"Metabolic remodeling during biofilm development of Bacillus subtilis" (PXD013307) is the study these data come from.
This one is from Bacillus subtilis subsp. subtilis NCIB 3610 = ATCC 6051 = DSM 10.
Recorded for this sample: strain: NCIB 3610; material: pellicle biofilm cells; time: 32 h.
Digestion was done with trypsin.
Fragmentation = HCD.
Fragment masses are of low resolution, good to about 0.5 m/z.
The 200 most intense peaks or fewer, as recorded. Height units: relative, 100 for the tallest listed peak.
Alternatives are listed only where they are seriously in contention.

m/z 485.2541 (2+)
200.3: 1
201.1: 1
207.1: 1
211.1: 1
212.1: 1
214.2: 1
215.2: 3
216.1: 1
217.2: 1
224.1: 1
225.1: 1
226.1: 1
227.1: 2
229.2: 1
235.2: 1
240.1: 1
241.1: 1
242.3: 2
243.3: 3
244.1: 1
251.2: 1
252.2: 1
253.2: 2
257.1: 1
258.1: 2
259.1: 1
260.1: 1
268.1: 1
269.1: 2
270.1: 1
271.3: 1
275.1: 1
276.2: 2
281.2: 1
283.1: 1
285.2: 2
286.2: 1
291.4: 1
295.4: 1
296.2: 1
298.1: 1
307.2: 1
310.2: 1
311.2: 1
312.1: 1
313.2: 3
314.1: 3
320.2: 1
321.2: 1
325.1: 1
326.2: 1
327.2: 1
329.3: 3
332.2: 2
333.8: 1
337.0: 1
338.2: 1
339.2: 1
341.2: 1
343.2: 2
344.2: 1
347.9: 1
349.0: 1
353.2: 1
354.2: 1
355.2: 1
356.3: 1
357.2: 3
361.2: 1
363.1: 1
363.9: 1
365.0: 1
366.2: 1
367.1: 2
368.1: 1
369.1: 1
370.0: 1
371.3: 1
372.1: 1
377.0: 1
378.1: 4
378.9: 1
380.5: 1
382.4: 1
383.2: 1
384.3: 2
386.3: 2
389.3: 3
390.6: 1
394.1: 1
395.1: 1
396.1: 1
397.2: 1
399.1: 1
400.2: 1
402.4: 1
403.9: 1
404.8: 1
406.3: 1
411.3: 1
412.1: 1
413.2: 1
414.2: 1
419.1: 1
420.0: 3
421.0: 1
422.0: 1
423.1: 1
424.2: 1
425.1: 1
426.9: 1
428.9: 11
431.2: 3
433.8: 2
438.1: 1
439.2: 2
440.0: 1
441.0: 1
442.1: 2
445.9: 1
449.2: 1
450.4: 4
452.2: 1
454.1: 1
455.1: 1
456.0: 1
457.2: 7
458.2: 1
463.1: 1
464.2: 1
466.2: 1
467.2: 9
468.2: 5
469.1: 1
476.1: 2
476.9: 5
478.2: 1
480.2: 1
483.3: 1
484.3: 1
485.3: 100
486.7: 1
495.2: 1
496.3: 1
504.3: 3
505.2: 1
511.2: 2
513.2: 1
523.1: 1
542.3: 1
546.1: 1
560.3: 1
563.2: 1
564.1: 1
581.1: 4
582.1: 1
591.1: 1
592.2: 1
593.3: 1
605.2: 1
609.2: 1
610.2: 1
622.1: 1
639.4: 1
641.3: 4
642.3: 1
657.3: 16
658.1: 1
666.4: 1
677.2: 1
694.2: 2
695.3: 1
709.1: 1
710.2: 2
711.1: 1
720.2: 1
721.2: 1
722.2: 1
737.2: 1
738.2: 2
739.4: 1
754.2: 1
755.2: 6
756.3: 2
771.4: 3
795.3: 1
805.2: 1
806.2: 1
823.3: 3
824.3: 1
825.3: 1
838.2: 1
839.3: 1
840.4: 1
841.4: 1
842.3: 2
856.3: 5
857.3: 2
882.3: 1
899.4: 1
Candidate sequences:
* INHESIEK [0.80]
Peaks accounted for:
- 276.2: y2
- 389.3: y3
- 428.9: y7^2
- 581.1: b5
- 582.1: b5 M+1
- 694.2: b6
- 695.3: b6 M+1
- 823.3: b7
- 824.3: b7 M+1
- 856.3: y7
- 857.3: y7 M+1